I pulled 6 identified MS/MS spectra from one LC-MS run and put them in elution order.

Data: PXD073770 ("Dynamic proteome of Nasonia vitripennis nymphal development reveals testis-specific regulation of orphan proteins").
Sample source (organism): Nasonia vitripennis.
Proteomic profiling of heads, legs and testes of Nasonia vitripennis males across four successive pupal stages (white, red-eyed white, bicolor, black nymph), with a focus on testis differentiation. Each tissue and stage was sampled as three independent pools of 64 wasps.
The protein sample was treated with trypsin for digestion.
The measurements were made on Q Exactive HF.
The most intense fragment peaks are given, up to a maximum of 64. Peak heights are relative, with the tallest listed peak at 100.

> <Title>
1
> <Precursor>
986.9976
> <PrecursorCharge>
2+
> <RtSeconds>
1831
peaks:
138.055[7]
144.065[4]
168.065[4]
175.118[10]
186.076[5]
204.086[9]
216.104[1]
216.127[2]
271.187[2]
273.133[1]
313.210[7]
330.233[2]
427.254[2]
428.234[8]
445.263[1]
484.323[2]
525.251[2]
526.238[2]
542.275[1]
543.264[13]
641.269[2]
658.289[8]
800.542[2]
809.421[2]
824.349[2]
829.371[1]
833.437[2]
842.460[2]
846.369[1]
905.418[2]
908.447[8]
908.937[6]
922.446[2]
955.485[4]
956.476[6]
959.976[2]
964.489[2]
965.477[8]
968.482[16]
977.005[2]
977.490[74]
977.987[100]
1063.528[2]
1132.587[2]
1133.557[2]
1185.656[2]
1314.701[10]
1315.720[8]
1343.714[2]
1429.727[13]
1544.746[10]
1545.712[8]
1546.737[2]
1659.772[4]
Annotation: 175.118 y1; 484.323 y4; 1185.656 y12; 1314.701 y13; 1429.727 y14; 1544.746 y15; 1659.772 y16; 908.447 y17^2; 313.210 b2; 428.234 b3; 543.264 b4; 658.289 b5; 525.251 b4-18; 526.238 b4-17; 641.269 b5-17; 977.490 parent-18^2; 977.987 parent-17^2
Matches:
1) RRDDDEGSATAQSVPLVR as its M+1 isotope | 90%
Modifications: none; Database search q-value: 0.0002

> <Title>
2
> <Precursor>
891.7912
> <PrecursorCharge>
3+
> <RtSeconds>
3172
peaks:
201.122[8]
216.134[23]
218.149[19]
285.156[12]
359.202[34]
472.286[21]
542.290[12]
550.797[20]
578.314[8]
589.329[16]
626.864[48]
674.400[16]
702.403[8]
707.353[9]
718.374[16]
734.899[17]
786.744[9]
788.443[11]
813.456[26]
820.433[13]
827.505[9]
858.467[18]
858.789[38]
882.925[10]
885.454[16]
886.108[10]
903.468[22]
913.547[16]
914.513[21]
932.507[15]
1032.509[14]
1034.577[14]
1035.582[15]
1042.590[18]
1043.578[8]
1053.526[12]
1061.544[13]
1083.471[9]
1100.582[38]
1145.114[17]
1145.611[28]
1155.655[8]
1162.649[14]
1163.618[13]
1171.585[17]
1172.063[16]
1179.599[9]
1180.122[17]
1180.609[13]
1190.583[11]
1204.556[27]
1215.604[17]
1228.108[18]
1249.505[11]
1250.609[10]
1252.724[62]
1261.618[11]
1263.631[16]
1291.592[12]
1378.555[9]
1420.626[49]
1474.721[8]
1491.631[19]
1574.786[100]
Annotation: 218.149 y2; 913.547 y8; 1042.590 y9; 1252.724 y11; 626.864 y11^2; 734.899 y13^2; 885.454 y16^2; 674.400 b6; 788.443 b7; 903.468 b8; 1032.509 b9; 1204.556 b11; 1291.592 b12; 1420.626 b13; 1228.108 b22^2; 1263.631 b23^2; 201.122 y2-17; 285.156 internal AVN
Matches:
1) FRVTAVNDEGDSEPLESERPIIAK as its M+1 isotope | 99%
Modifications: none; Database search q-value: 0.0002

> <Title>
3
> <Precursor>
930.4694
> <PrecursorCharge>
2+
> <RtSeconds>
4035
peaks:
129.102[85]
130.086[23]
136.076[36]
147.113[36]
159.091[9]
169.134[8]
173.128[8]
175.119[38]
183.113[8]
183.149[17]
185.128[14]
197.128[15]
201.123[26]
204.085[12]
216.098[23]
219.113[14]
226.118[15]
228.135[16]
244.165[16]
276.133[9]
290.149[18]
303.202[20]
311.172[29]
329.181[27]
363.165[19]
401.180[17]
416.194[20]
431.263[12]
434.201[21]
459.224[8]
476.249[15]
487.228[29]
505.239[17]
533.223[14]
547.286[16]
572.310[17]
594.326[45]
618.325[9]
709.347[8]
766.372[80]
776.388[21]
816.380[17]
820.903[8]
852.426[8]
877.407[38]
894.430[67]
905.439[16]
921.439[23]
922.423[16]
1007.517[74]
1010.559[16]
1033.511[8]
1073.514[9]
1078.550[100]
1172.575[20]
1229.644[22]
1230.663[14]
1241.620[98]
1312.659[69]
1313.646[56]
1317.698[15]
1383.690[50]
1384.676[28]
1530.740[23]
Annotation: 147.113 y1; 303.202 y3; 431.263 y4; 594.326 y5; 709.347 y6; 766.372 y7; 894.430 y8; 1007.517 y9; 1078.550 y10; 1241.620 y11; 1312.659 y12; 1383.690 y13; 1530.740 y14; 201.123 b2; 329.181 b3; 476.249 b4; 547.286 b5; 618.325 b6; 852.426 b8; 129.102 y1-18; 130.086 y1-17; 877.407 y8-17; 820.903 y15-18^2; 183.113 b2-18; 311.172 b3-18; 459.224 b4-17; 173.128 a2; 185.128 internal AI; 216.098 internal SQ; 219.113 internal FA; 276.133 internal QF; 290.149 internal FAA; 363.165 internal SQF; 434.201 internal SQFA; 136.076 Imm-Y
Matches:
1) LSQFAAYAIQGDYQGVK as its M+1 isotope | 99%
Modifications: none; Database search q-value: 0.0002; Organism: Nasonia vitripennis

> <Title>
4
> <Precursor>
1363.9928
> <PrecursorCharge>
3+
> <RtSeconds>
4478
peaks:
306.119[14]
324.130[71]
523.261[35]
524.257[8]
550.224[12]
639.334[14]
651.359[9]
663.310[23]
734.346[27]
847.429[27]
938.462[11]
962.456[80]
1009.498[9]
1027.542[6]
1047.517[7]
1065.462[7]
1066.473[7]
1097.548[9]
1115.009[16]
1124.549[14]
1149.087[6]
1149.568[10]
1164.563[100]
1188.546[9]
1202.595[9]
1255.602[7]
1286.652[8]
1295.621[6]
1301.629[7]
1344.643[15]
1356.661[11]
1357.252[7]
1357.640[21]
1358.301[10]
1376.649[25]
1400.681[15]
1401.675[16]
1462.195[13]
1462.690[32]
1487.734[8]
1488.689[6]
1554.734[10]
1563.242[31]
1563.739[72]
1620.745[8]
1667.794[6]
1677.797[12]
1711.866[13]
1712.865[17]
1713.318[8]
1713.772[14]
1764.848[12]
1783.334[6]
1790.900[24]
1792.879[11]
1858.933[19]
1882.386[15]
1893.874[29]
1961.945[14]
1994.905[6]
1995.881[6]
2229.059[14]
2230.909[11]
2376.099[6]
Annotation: 523.261 y5; 651.359 y6; 938.462 y9; 1164.563 y11; 1376.649 y13; 1893.874 y17; 1994.905 y18; 1066.473 y19^2; 1115.009 y20^2; 2376.099 y21; 1188.546 y21^2; 1295.621 y23^2; 1563.242 y28^2; 1620.745 y29^2; 1882.386 y34^2; 324.130 b3; 550.224 b5; 663.310 b6; 734.346 b7; 847.429 b8; 962.456 b9; 1286.652 b12; 1400.681 b13; 1711.866 b16; 1858.933 b17; 1097.548 b20^2; 1462.195 b26^2; 1554.734 y28-17^2; 306.119 b3-18; 639.334 internal PELAID; 1401.675 b13+i; 1462.690 b26^2+i; 1563.739 y28^2+i; 1712.865 b16+i
Matches:
1) DAHPELAIDPLNNPTIFPHTPEYQPDPEGTEKPAAQH as its M+3 isotope | 90%
2) DAHPELAIDPLNN[Deamidated]PTIFPHTPEYQPDPEGTEKPAAQH as its M+2 isotope | 5%
Deamidation and a 13C precursor both add about 1 Da.
Modifications: none; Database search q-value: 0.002; Organism: Nasonia vitripennis

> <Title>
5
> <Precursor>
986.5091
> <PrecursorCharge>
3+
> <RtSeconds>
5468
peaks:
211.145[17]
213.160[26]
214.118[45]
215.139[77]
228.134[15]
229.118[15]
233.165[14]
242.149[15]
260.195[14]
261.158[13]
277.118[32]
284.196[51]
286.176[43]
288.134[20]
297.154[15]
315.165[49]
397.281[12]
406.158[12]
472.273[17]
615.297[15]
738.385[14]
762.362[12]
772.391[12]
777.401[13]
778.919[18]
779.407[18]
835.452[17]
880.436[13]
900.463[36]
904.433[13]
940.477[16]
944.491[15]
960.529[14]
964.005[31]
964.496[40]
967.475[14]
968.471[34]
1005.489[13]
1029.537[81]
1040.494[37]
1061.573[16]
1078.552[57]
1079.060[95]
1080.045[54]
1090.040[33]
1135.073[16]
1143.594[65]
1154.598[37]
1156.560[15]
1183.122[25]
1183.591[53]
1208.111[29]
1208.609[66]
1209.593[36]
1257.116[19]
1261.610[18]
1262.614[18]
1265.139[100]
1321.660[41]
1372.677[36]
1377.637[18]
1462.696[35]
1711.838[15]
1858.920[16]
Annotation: 772.391 y7; 778.919 y14^2; 835.452 y15^2; 964.005 y17^2; 1029.537 y18^2; 1079.060 y19^2; 1143.594 y20^2; 1208.111 y21^2; 1265.139 y22^2; 1321.660 y23^2; 214.118 b2; 315.165 b3; 968.471 y9-18; 1135.073 y20-17^2; 297.154 b3-18; 1208.609 y21^2+i
Matches:
1) VNTLNEEVMQEISTILRDVESNPAVR as its M+1 isotope | 90%
Modifications: none; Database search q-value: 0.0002; Organism: Nasonia vitripennis

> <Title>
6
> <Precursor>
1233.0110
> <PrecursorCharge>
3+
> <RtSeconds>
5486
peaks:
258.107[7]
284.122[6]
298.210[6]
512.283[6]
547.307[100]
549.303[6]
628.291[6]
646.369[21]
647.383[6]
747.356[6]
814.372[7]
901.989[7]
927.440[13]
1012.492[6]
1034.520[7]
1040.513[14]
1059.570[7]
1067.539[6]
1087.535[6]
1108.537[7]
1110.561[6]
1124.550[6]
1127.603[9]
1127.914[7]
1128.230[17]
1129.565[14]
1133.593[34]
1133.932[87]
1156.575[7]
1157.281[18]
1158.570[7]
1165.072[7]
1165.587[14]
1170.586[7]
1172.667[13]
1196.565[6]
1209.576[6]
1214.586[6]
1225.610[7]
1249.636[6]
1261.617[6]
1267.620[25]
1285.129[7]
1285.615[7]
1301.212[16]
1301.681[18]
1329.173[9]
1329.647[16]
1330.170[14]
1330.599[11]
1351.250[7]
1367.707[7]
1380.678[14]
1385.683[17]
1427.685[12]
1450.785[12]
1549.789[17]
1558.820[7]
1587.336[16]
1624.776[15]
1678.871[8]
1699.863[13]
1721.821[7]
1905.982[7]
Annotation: 547.307 y5; 646.369 y6; 1172.667 y11; 1549.789 y14; 1905.982 y17; 1301.212 y24^2; 1450.785 y27^2; 1699.863 y32^2; 1133.593 y32^3; 298.210 b3; 1267.620 b13; 1380.678 b14; 284.122 internal PEG; 1133.932 y32^3+i
Matches:
1) ILAPEGSQAEVGDLIAIIVEKDFDLSNIVVPTTTK as its M+1 isotope | 85%
2) ILAPEGSQ[Deamidated]AEVGDLIAIIVEKDFDLSNIVVPTTTK | 5%
Deamidation and a 13C precursor both add about 1 Da.
Modifications: none; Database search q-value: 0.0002; Organism: Nasonia vitripennis